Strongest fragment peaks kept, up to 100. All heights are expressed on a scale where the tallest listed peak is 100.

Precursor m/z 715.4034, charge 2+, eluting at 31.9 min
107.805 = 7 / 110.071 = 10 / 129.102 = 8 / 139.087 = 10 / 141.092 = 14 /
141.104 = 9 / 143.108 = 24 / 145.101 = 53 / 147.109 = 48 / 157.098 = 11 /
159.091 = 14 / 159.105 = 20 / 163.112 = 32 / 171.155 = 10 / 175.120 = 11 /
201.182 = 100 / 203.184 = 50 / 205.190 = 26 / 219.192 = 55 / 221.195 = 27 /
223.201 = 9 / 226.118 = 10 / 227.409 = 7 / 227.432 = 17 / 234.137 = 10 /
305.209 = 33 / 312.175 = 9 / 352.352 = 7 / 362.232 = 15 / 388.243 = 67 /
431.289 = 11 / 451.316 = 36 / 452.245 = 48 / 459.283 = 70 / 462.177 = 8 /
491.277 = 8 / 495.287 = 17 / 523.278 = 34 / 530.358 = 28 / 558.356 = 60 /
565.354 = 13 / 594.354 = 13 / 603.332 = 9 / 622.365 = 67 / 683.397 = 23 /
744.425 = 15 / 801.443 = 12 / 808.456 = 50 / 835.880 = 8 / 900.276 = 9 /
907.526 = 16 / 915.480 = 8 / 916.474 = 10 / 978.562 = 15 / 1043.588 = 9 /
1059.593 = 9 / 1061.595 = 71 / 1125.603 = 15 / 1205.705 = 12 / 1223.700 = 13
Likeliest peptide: (+304.21)-M(+15.99)AVWGNK(+304.21) (firm)
Calculated monoisotopic mass: 1428.8009 Da; Error: -6.0 ppm; Intensity explained: 30%; Order taken from the database: W4-G5
Fragment assignments:
Imm-W 159.091
tag ion 305.209
y1 451.316
b1 452.245
b2-CH4SO 459.283
a2 495.287
b2 523.278
b3-CH4SO 558.356
y2 565.354
a3 594.354
b4-CH4SO 744.425
y4 808.456
y5 907.526
y6 978.562

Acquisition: The origin of the sample is Capra hircus. Recorded for this sample: strain: Anhui white goat; material: ovary; itraq mix: prepubertal and pubertal ovaries. Protease for the digest: trypsin. Instrument | Q Exactive HF.